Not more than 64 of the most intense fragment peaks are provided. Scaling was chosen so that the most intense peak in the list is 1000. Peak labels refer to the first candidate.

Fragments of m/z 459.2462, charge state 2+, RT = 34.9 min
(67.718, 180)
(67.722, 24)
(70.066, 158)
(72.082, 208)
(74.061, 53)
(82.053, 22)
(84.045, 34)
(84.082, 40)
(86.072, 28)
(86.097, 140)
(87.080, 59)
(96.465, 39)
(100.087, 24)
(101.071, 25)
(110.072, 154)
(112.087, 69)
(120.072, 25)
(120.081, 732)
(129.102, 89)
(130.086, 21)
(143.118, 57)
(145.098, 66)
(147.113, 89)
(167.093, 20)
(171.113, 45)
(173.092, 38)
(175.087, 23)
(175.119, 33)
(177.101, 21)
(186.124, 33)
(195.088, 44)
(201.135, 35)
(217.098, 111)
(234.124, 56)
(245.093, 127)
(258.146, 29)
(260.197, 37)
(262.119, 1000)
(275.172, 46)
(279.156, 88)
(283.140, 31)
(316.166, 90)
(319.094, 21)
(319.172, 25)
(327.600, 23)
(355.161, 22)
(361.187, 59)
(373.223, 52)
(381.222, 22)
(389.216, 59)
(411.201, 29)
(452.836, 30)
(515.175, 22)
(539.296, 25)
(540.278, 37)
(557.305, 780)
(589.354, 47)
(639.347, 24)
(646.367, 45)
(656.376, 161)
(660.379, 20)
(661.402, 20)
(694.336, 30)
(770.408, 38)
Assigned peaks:
147.113  y1
275.172  y2
389.216  y3
557.305  y5
279.156  y5(2+)
656.376  y6
262.119  b2
361.187  b3
129.102  y1-H2O
130.086  y1-NH3
258.146  y2-NH3
540.278  y5-NH3
639.347  y6-NH3
245.093  b2-NH3
234.124  a2
283.140  int. PAN
411.201  int. PANQ
70.066  immonium P
72.082  immonium V
84.045  immonium Q-NH3
84.082  immonium K-NH3
101.071  immonium Q
120.081  immonium F
Suggested sequence: FNVPANQK
Conf.: 0.99
Mods: none; Monoisotopic mass: 916.4767 Da; Error: +1.3 ppm; Share of listed intensity explained: 67%; Bond coverage: 5 of 7; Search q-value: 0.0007; Protein match: GOLD domain-containing protein (WBGene00272917, A0A454XX83); Protein's organism: Pristionchus pacificus; Precursor neutral mass: 916.478 Da; Stretches of unproven order: F1-N2, P4-A5

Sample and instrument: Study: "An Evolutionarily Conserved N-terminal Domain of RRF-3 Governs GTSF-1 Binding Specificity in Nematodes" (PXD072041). The study's record names Caenorhabditis briggsae and Pristionchus pacificus. Experimental condition: material: whole animals (gravid adults); genotype: wild type; treatment: IgG control (rabbit IgG); time: adult; extract: immunoprecipitation. The protease used was trypsin. MS2 spectra: HCD, acquired on Q Exactive Plus.